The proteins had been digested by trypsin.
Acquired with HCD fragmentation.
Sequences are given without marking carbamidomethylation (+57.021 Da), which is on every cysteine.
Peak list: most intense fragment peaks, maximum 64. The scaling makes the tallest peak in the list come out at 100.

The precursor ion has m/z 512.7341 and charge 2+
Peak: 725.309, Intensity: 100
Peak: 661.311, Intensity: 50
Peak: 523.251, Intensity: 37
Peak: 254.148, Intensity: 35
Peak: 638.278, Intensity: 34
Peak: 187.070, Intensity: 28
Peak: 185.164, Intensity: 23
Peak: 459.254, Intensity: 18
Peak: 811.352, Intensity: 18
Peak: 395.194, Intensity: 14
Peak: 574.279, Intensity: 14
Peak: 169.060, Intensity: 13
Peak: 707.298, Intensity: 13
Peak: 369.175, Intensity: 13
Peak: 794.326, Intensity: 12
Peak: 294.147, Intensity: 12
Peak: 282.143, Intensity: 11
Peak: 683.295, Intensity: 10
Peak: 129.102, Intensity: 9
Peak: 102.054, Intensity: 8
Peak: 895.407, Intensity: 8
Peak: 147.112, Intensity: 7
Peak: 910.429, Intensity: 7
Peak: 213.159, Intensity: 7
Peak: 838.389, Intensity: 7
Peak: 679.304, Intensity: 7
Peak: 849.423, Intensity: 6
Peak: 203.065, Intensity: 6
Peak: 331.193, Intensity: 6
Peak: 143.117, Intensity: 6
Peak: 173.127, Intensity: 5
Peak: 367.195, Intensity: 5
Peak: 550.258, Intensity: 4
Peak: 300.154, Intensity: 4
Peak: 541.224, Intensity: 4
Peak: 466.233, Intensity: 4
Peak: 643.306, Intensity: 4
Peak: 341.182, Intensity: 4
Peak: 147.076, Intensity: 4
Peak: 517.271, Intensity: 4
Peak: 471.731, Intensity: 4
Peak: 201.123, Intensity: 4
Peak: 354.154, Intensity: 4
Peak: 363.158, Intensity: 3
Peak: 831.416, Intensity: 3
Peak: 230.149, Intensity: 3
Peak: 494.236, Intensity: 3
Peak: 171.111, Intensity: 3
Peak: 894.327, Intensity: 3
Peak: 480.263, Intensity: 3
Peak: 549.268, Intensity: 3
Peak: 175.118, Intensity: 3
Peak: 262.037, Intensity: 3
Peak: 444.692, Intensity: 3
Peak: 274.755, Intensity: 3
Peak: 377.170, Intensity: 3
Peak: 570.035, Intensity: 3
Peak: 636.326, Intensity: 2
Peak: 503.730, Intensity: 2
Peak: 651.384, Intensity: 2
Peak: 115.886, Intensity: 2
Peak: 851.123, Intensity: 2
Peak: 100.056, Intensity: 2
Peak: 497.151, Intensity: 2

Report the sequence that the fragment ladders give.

Precursor: m/z 512.7341; charge: 2+; neutral mass: 1023.454 Da.

y series (read from the C-terminus; start 19.018, water plus a proton):
y1 147.112: +128.094 = K
y2 294.147: +147.035 = M(+15.99)
y3 395.194: +101.047 = T
y4 466.233: +71.039 = A
y5 523.251: +57.018 = G
y6 638.278: +115.027 = D
y7 725.309: +87.031 = S
y8 838.389: +113.080 = L/I
y9 895.407: +57.018 = G
Going from the last y ion to the whole peptide (MH+): 129.05 = E

With a proton (1.007) as the starting point, the b ladder from the N-terminus reads:
b? 187.070: +186.063 = possibly W, or A + D, or E + G
b? 300.154: +113.084 = L/I

Record: peptide EGISDGATM(ox)K, matched; mass 1023.454 Da, calculated. Caveat: nothing in these steps tells L from I.

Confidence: 99%
Assignments:
a_1: 102.054
y_1-18: 129.102
internal GI-28: 143.117
y_1: 147.112
b_2-18: 169.060
internal GI: 171.111
internal IS-28: 173.127
b_2: 187.070
internal IS: 201.123
internal SD: 203.065
y_2-64: 230.149
b_3-18: 282.143
y_2: 294.147
b_3: 300.154
y_3-64: 331.193
y_7-18^2+: 354.154
y_7^2+: 363.158
b_4-18: 369.175
y_3: 395.194
y_5-64: 459.254
y_4: 466.233
p-18^2+: 503.730
y_5: 523.251
b_6-18: 541.224
y_6-64: 574.279
y_6: 638.278
y_7-64: 661.311
y_7-18: 707.298
y_7: 725.309
y_9-64: 831.416
y_8: 838.389
y_9: 895.407